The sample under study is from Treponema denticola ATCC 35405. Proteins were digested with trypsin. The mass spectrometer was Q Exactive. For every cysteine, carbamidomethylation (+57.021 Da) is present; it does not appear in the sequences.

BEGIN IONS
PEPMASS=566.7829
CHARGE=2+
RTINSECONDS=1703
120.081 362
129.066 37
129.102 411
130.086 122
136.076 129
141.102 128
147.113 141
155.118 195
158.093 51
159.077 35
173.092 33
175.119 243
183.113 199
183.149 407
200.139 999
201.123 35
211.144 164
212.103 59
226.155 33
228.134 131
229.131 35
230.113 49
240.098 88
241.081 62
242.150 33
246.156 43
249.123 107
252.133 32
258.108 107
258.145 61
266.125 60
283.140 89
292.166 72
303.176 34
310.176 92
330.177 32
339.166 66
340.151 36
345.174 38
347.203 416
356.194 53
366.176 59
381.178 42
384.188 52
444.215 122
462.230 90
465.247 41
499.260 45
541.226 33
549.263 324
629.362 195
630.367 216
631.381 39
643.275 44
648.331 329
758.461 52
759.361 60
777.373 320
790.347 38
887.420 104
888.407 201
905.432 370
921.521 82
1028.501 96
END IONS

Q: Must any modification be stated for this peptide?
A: The answer is no.

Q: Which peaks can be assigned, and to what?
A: 175.12 y1+ +R | 246.16 y2+ +A | 347.20 y3+ +T | 462.23 y4+ +D | 549.26 y5+ +S | 648.33 y6+ +V | 777.37 y7+ +E | 905.43 y8+ +Q | 228.13 b2+ +NI | 356.19 b3+ +Q | 158.09 y1-NH3+ | 229.13 y2-NH3+ | 330.18 y3-NH3+ | 759.36 y7-H2O+ | 888.41 y8-NH3+ | 339.17 b3-NH3+ | 200.14 a2+ | 173.09 internal TA | 230.11 internal QE-CO | 240.10 internal QE-H2O | 242.15 internal IQ | 258.11 internal QE

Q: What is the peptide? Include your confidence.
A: NIQEVSDTAR 99%

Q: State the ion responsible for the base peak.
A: m/z 200.139 is a2+: the first 2 residues (NI), charge 1+, minus CO.